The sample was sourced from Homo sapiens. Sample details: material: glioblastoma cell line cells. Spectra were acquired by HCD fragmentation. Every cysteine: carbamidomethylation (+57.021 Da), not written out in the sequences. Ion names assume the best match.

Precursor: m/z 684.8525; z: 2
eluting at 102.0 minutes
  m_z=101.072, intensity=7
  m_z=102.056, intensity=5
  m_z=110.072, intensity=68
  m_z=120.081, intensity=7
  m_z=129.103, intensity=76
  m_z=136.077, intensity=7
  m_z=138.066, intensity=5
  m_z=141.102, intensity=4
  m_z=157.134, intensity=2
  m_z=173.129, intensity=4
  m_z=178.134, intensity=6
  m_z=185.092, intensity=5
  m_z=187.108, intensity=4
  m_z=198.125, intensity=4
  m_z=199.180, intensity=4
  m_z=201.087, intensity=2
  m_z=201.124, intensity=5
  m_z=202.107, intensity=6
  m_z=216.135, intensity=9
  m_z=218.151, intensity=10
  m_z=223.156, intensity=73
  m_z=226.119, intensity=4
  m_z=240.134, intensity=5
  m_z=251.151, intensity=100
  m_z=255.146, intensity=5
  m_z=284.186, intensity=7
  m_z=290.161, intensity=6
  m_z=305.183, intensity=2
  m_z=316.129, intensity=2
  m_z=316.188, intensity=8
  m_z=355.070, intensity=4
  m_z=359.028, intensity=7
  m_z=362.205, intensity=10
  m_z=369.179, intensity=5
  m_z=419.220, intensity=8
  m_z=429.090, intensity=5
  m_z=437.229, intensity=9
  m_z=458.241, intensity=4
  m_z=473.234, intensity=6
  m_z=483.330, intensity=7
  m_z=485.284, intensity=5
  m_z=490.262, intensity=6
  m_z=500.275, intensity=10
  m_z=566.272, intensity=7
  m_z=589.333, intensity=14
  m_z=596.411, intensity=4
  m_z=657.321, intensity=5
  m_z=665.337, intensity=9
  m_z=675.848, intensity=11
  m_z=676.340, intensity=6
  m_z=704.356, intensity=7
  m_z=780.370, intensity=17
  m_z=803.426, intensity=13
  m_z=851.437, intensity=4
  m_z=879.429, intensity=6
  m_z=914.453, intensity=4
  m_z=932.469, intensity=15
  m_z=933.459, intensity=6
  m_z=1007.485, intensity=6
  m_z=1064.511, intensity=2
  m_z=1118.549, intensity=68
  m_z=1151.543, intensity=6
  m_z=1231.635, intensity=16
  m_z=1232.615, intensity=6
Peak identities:
- 101.072: imm(Q)
- 102.056: imm(E)
- 110.072: imm(H)
- 198.125: internal SK-H2O
- 201.124: y2-NH3
- 216.135: internal SK
- 218.151: y2
- 223.156: a2
- 251.151: b2
- 305.183: y3
- 316.129: internal WE
- 362.205: y4
- 419.220: b3-H2O
- 437.229: b3
- 473.234: y5-NH3
- 490.262: y5
- 566.272: b4
- 589.333: y6
- 665.337: b5
- 675.848: precursor-H2O++
- 676.340: precursor-NH3++
- 704.356: y7
- 780.370: b6
- 803.426: y8
- 851.437: a7
- 879.429: b7
- 914.453: y9-H2O
- 932.469: y9
- 1007.485: b8
- 1064.511: b9
- 1118.549: y10
- 1151.543: b10
- 1231.635: y11
Top hit: HLWEVDVQGSKA
Confidence in the match: almost certain, 99%
Next best: none close
Calculated mass: 1367.6834 Da; Intensity explained: 69%; Source protein: Argininosuccinate lyase (ASL, P04424); Location: 33-44; Protein's organism: Homo sapiens; Stretches of unproven order: K11-A12